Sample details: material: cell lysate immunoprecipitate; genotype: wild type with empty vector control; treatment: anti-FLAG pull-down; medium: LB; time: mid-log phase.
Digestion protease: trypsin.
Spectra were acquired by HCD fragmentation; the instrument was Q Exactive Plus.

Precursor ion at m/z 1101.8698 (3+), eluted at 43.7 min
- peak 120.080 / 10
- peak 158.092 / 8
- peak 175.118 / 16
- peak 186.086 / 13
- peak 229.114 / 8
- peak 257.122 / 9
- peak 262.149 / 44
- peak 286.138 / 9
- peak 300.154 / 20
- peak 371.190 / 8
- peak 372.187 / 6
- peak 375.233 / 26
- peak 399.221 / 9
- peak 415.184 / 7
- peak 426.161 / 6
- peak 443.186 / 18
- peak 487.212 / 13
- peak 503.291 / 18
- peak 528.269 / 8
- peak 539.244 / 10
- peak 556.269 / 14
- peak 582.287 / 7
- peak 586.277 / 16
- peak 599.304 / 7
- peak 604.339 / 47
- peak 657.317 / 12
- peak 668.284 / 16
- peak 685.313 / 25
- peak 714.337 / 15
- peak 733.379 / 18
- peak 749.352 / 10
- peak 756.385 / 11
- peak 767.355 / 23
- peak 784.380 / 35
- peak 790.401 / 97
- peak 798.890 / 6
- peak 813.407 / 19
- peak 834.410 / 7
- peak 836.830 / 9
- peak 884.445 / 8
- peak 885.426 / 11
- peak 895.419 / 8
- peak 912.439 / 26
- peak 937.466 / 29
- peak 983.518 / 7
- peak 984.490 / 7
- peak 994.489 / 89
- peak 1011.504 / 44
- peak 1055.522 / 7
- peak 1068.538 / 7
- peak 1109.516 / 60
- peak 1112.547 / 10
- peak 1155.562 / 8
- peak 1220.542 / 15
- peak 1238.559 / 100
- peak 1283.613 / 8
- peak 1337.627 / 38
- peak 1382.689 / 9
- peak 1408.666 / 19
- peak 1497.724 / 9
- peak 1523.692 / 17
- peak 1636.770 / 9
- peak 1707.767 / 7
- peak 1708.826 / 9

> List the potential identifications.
{"NAAGELEVQVGSQVDVALDAVEDGFGETQLSR": 0.99}

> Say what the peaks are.
120.080 Imm-F; 158.092 a2; 175.118 y1; 186.086 b2; 257.122 b3; 262.149 y2; 286.138 int(DVA); 300.154 int(GEL); 371.190 int(AGEL); 372.187 int(QVGS); 375.233 y3; 399.221 int(DVAL); 426.161 b5-NH3; 443.186 b5; 503.291 y4; 539.244 b6-NH3; 556.269 b6; 604.339 y5; 657.317 a7; 668.284 b7-NH3; 685.313 b7; 733.379 y6; 756.385 a8; 767.355 b8-NH3; 784.380 b8; 790.401 y7; 884.445 a9; 895.419 b9-NH3; 912.439 b9; 937.466 y8; 994.489 y9; 1011.504 b10; 1109.516 y10; 1155.562 b12; 1220.542 y11-H2O; 1238.559 y11; 1283.613 b13; 1337.627 y12; 1382.689 b14; 1408.666 y13; 1497.724 b15; 1523.692 y14; 1636.770 y15

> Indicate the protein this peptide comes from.
30S ribosomal protein S1 (VC_1915, Q9KQT3), residues 55 to 86.

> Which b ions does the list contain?
b2, b3, b5, b6, b7, b8, b9, b10, b12, b13, b14 and b15.

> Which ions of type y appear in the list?
y1, y2, y3, y4, y5, y6, y7, y8, y9, y10, y11, y12, y13, y14 and y15.